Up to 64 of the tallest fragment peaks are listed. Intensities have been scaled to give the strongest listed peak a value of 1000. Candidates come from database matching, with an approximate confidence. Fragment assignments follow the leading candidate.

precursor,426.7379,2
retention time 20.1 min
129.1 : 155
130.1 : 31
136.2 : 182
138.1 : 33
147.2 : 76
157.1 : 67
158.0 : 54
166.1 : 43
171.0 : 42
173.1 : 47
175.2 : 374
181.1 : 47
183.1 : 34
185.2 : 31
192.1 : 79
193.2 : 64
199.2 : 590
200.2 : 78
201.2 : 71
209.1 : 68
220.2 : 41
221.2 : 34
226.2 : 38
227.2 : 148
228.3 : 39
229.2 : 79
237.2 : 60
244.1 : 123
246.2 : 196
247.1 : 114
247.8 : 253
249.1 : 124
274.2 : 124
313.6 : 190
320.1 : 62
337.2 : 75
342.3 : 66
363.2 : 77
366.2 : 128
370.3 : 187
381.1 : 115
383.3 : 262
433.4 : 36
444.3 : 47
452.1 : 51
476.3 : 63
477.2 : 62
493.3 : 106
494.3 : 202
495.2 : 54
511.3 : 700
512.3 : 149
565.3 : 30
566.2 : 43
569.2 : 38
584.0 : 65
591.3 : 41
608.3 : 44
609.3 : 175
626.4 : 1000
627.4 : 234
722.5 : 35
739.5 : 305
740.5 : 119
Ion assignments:
| m/z | ion |
|---|---|
| 175.2 | y1 |
| 246.2 | y2 |
| 383.3 | y3 |
| 511.3 | y4 |
| 626.4 | y5 |
| 313.6 | y5++ |
| 739.5 | y6 |
| 370.3 | y6++ |
| 227.2 | b2 |
| 342.3 | b3 |
| 157.1 | y1-H2O |
| 229.2 | y2-NH3 |
| 366.2 | y3-NH3 |
| 493.3 | y4-H2O |
| 494.3 | y4-NH3 |
| 608.3 | y5-H2O |
| 609.3 | y5-NH3 |
| 722.5 | y6-NH3 |
| 209.1 | b2-H2O |
| 199.2 | a2 |
| 495.2 | y4-NH3 iso1 |
| 512.3 | y4 iso1 |
| 627.4 | y5 iso1 |
| 740.5 | y6 iso1 |
Suggested sequence: LLDQHAR 99%
Modifications: none | Matched intensity: 66% | Bonds covered: 6 of 6

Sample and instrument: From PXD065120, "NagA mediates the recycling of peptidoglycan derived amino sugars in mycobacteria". Sampled organism(s): Mycolicibacterium smegmatis. Sample details: material: whole cells; medium: Middlebrook 7H9; time: mid-exponential phase (OD600 0.8); genotype: wild type. Protein digestion was performed with trypsin. Spectrometer: Orbitrap Fusion. Fragment tolerance: 0.5 m/z.